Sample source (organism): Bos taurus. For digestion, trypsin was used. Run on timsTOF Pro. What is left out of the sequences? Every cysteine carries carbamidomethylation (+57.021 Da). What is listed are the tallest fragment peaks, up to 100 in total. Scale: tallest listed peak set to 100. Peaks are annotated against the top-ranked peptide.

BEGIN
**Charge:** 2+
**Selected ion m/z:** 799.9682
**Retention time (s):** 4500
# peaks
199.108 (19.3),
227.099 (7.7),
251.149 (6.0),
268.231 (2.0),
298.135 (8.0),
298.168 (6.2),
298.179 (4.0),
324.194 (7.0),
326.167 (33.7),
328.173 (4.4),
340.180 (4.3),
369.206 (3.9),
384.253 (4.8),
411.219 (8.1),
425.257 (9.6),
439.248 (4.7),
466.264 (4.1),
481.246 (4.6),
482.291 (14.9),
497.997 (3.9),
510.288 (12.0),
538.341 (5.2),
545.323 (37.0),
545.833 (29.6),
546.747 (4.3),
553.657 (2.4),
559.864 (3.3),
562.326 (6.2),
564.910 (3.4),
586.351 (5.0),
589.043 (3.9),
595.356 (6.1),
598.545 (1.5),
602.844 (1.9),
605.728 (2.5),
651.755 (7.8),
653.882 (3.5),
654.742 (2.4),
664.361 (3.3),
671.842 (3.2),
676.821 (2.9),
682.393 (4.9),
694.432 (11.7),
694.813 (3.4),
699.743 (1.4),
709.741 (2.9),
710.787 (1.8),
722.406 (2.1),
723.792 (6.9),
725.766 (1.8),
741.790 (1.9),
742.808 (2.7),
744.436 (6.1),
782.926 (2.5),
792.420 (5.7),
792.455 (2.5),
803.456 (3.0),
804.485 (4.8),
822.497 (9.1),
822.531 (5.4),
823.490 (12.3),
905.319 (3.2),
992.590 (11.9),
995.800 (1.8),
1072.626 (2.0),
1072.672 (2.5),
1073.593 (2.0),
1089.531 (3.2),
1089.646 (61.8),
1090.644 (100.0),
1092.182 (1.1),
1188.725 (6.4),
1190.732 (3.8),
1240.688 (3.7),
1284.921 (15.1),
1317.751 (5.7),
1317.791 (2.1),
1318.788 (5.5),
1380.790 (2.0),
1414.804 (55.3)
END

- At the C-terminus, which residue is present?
  Arginine (R).

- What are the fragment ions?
  425.26 [y3], 538.34 [y4], 694.43 [y6], 822.50 [y7], 992.59 [y9], 1089.65 [y10], 545.32 [y10++], 1188.73 [y11], 1317.75 [y12], 1414.80 [y13], 411.22 [b4], 510.29 [b5], 664.36 [b7], 1072.63 [y10-NH3], 586.35 [y11-NH3++], 482.29 [a5], 298.14 [internal APE], 326.17 [internal PEV]

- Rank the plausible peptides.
  LAPEVPGLQGVLHLR, probability 0.99

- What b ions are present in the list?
  b4, b5 and b7.